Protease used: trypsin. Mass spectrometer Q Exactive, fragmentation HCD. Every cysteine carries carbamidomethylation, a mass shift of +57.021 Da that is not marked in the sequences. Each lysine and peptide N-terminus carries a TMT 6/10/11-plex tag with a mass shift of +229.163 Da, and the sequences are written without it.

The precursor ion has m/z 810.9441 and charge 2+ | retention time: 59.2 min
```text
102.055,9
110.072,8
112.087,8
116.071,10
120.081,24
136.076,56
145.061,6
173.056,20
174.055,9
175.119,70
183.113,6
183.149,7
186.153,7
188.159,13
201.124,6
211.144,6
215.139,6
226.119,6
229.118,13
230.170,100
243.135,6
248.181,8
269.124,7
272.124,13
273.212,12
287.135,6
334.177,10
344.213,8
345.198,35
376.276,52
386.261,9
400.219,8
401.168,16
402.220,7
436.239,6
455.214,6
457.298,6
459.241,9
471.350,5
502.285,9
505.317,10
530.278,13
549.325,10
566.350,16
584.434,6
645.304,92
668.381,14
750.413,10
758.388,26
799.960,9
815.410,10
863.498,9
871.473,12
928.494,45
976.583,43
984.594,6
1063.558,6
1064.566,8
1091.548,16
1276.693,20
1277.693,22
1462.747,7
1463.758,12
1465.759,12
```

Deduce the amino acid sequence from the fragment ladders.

At charge 2+, a precursor m/z of 810.9441 gives a neutral mass of 1619.874 Da.

y series (read from the C-terminus; start 19.018, water plus a proton):
y1 175.119: +156.101 = R
y 750.413: +575.294 = a stretch that the mass alone does not identify
y 863.498: +113.085 = L/I
y 976.583: +113.085 = L/I
y 1276.693: +300.110 = a gap that may be H + Y, or N + W (this step gives no order)
Remaining mass between the last y ion and MH+: 344.19 = D with the terminal +229.16

Stepping through the b ions from the N-terminus, beginning from a proton (1.007):
b1 345.198: +344.191 = D with the terminal +229.16
b2 402.220: +57.022 = G
b3 459.241: +57.021 = G
b4 530.278: +71.037 = A
b5 645.304: +115.026 = D
b6 758.388: +113.084 = L/I
b7 871.473: +113.085 = L/I
b8 928.494: +57.021 = G
b9 1091.548: +163.054 = Y

Across the two ladders, b 1091.548 to the complement of y 175.119: 355.22 = a stretch that the mass alone does not identify

That gives DGGADLLGY[355.22 Da]R; these steps do not settle the rest. Mass does not tell L from I, so L stands for either.

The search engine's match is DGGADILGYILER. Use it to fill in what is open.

355.22 = ILE (calculated 355.211)
Total: 1619.872 Da calculated, 1619.874 Da from the precursor.

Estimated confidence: near certain
Peak identities:
| m/z | ion |
|---|---|
| 175.119 | y1 |
| 750.413 | y6 |
| 863.498 | y7 |
| 976.583 | y8 |
| 1276.693 | y12 |
| 345.198 | b1 |
| 402.220 | b2 |
| 459.241 | b3 |
| 530.278 | b4 |
| 645.304 | b5 |
| 758.388 | b6 |
| 871.473 | b7 |
| 928.494 | b8 |
| 1091.548 | b9 |
| 287.135 | y2-17 |
| 400.219 | y3-17 |
| 502.285 | a4 |
| 1063.558 | a9 |
| 201.124 | internal DI-28 |
| 215.139 | internal LE-28 |
| 229.118 | internal DI |
| 243.135 | internal LE |
| 334.177 | internal LGY |
| 102.055 | immonium E |
| 112.087 | immonium R-17 |
| 136.076 | immonium Y |
| 230.170 | whole tag |
| 1277.693 | y12 13C |